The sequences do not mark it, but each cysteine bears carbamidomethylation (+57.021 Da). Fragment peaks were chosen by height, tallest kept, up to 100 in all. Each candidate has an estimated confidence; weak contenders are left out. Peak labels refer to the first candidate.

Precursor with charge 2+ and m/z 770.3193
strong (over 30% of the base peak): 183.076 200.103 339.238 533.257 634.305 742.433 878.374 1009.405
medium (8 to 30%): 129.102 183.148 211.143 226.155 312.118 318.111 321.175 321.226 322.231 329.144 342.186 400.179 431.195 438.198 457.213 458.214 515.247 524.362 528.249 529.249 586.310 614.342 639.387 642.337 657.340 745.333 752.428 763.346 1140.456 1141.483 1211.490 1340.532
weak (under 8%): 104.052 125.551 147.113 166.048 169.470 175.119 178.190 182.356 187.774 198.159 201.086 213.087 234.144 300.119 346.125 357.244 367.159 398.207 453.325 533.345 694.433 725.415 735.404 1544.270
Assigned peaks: y1 = 147.113, y2 = 234.144, y3 = 321.175, y5 = 533.257, y6 = 634.305, y7 = 763.346, y8 = 878.374, y9 = 1009.405, y10 = 1140.456, y11 = 1211.490, y12 = 1340.532, b2 = 200.103, b3 = 329.144, b4 = 400.179, y1-H2O = 129.102, y5-H2O = 515.247, y7-H2O = 745.333, b2-NH3 = 183.076, b3-NH3 = 312.118, internal EA = 201.086, internal PD = 213.087, internal PDS = 300.119, internal DET = 346.125, imm. M = 104.052
Call: AQEAMMDETPDSSK (almost certain, 99%)
PTMs: none | Molecular formula: C60H98N16O27S2 | Theoretical neutral mass: 1538.6229 Da | Bond coverage: 11 of 13 | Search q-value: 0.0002 | Measured neutral mass: 1538.624 Da | Order not shown by the fragments: A1-Q2, P10-D11

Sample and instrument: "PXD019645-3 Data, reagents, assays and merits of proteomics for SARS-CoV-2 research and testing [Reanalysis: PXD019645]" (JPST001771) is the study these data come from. Conditions of this sample: material: cells. The protein sample was treated with trypsin for digestion. The data come from Orbitrap Fusion Lumos.